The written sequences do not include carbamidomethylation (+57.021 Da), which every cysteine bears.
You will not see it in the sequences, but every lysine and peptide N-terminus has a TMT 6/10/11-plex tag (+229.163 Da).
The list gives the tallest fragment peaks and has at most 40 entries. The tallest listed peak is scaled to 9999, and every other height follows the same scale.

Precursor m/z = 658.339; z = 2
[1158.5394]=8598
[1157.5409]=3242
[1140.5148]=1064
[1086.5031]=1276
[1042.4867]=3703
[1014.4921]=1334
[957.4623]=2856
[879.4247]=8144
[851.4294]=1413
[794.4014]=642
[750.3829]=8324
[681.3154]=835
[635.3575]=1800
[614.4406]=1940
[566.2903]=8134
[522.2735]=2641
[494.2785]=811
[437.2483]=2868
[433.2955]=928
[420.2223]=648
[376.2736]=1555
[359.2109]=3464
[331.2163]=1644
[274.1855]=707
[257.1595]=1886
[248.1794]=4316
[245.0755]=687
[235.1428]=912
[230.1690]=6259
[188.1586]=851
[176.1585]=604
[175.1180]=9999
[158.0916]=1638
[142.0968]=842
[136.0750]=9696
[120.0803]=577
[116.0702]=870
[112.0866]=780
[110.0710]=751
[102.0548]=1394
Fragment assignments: immonium E = 102.05; immonium R-17 = 112.09; immonium Y = 136.08; y1-17 = 158.09; y1 = 175.12; cleaved tag = 230.17; int(DE) = 245.08; y2-17 = 257.16; y2 = 274.19; a1 = 331.22; b1 = 359.21; y3-17 = 420.22; y3 = 437.25; a2 = 494.28; b2 = 522.27; y4 = 566.29; b3 = 635.36; y5 = 681.32; b4 = 750.38; y6 = 794.40; a5 = 851.43; b5 = 879.42; y7 = 957.46; a6 = 1014.49; b6 = 1042.49
Peptide: EYIDEYVR
Est. probability: 99%
Lower-ranked matches: none in contention
PTMs: only the fixed ones | Calculated monoisotopic mass: 1314.6659 Da | Share of listed intensity explained: 74% | Bonds covered: 7 of 7 | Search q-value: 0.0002 | Source protein: MI domain-containing protein (NEMVEDRAFT_v1g139137, A7SZG4) | Position in protein: 4-11 | Protein's organism: Nematostella vectensis | Neutral mass: 1314.663 Da | Residues whose order the peaks leave open: none

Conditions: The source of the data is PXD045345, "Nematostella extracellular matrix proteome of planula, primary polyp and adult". This sample is of Nematostella vectensis origin. Experimental condition: material: decellularized mesoglea (extracellular matrix). The peptides come from proteins digested with trypsin. The mass spectrometer was Q Exactive.